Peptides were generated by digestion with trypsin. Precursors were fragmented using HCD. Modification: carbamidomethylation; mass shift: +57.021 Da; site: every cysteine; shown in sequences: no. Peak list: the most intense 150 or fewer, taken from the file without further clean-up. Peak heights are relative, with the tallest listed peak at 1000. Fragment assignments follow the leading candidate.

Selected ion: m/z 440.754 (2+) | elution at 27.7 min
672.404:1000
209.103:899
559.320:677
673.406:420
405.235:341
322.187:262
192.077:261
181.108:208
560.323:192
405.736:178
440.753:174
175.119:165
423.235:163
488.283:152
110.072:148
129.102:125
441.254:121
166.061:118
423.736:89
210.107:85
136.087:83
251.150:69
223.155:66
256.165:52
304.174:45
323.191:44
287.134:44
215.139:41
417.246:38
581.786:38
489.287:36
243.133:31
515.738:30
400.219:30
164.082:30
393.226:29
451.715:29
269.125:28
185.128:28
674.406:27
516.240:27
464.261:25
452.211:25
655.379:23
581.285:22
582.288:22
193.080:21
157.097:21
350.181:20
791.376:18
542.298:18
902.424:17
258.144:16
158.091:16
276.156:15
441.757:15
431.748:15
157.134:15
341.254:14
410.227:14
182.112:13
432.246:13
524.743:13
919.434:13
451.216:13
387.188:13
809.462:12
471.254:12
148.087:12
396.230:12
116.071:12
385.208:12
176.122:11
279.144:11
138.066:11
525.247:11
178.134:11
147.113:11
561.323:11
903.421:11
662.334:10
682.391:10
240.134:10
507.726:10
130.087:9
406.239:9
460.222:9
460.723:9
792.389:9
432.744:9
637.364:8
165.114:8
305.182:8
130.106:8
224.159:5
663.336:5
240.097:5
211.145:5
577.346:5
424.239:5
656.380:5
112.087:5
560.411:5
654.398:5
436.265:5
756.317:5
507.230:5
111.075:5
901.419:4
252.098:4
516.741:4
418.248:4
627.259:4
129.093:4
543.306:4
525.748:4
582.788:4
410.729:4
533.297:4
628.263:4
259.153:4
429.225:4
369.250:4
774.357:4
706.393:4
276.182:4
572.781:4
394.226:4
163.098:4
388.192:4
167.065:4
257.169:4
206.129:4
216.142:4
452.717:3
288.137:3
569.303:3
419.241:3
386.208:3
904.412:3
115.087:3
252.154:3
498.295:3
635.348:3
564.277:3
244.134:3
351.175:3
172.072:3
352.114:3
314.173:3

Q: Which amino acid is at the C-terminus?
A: Arginine [R].

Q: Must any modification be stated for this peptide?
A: None.

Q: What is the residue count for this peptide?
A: A total of 8 residues.

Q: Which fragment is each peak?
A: y1 = 175.119, y3 = 417.246, y4 = 488.283, y5 = 559.320, y6 = 672.404, y7 = 809.462, y7^2+ = 405.235, b2 = 209.103, b3 = 322.187, b4 = 393.226, b5 = 464.261, b6 = 577.346, b7 = 706.393, y1-17 = 158.091, y2-17 = 287.134, y3-17 = 400.219, y4-17 = 471.254, y5-17 = 542.298, y6-18 = 654.398, y6-17 = 655.379, y7-18^2+ = 396.230, b3-18 = 304.174, a2 = 181.108, a5 = 436.265, prec-18^2+ = 431.748, prec^2+ = 440.753, LA-28 internal = 157.134, LA internal = 185.128, IE-28 internal = 215.139, HL-28 internal = 223.155, IE internal = 243.133, HL internal = 251.150, LAA internal = 256.165, AIE internal = 314.173, LAAI internal = 369.250, AAIE internal = 385.208, Imm-H = 110.072, Imm-R-17 = 112.087, Imm-H 13C = 111.075, y1 13C = 176.122, a2 13C = 182.112, b2 13C = 210.107, IE-28 internal 13C = 216.142, HL-28 internal 13C = 224.159, HL internal 13C = 252.154, LAA internal 13C = 257.169, y2-17 13C = 288.137, b3 13C = 323.191, AAIE internal 13C = 386.208, b4 13C = 394.226, y7^2+ 13C = 405.736, y7^2+ 13C2 = 406.239, y3 13C = 418.248, prec-18^2+ 13C = 432.246, prec-18^2+ 13C2 = 432.744, prec^2+ 13C = 441.254, prec^2+ 13C2 = 441.757, y4 13C = 489.287, y5 13C = 560.323, y5 13C2 = 561.323, y6-17 13C = 656.380, y6 13C = 673.406, y6 13C2 = 674.406

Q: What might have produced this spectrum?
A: AHLAAIER (prob. 0.99)

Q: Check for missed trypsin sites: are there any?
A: No missed sites.

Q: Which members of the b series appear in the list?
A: b2, b3, b4, b5, b6 and b7.

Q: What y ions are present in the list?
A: y1, y3, y4, y5, y6 and y7.

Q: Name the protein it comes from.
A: Potassium channel subfamily K member 16 (KCNK16, Q96T55), residues 149 to 156.